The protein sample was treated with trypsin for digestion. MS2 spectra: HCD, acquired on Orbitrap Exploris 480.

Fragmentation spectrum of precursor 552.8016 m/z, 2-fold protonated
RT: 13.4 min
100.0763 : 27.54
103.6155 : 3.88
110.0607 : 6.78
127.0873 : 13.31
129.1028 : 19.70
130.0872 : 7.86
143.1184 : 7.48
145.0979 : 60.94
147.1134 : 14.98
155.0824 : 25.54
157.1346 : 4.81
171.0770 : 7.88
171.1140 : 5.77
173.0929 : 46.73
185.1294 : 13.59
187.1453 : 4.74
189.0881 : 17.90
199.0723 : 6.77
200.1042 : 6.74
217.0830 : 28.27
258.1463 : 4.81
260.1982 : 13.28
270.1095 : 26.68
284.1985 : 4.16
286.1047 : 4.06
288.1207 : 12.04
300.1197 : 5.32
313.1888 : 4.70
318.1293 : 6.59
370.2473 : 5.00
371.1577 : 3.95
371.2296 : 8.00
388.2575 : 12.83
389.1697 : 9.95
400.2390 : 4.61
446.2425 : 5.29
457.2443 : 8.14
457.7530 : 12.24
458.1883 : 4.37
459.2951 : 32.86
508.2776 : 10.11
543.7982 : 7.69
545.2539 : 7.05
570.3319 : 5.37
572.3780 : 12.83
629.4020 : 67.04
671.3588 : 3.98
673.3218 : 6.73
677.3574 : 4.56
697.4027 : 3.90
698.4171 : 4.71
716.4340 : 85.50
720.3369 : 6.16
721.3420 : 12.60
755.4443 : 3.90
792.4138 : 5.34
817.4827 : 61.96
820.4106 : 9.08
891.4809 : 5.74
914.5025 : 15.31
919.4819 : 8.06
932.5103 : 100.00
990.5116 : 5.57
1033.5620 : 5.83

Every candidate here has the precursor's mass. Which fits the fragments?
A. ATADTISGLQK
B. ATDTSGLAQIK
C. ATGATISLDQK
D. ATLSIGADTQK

It's B: ATDTSGLAQIK.

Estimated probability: 99%
Peak labels:
* 129.1028 = y1-H2O
* 130.0872 = y1-NH3
* 143.1184 = internal GL-CO
* 145.0979 = a2
* 147.1134 = y1
* 155.0824 = b2-H2O
* 157.1346 = internal LA-CO
* 171.0770 = internal TS-H2O
* 171.1140 = internal GL
* 173.0929 = b2
* 185.1294 = internal LA
* 189.0881 = internal TS
* 199.0723 = internal TD-H2O
* 200.1042 = internal AQ
* 217.0830 = internal TD
* 258.1463 = internal SGL
* 260.1982 = y2
* 270.1095 = b3-H2O
* 288.1207 = b3
* 300.1197 = internal TDT-H2O
* 313.1888 = internal LAQ
* 318.1293 = internal TDT
* 370.2473 = y3-H2O
* 371.1577 = b4-H2O
* 371.2296 = y3-NH3
* 388.2575 = y3
* 389.1697 = b4
* 400.2390 = y8-H2O^2
* 457.7530 = y9-H2O^2
* 458.1883 = b5-H2O
* 459.2951 = y4
* 508.2776 = y10-H2O^2
* 543.7982 = precursor-H2O^2
* 572.3780 = y5
* 629.4020 = y6
* 698.4171 = y7-H2O
* 716.4340 = y7
* 817.4827 = y8
* 914.5025 = y9-H2O
* 932.5103 = y9
* 1033.5620 = y10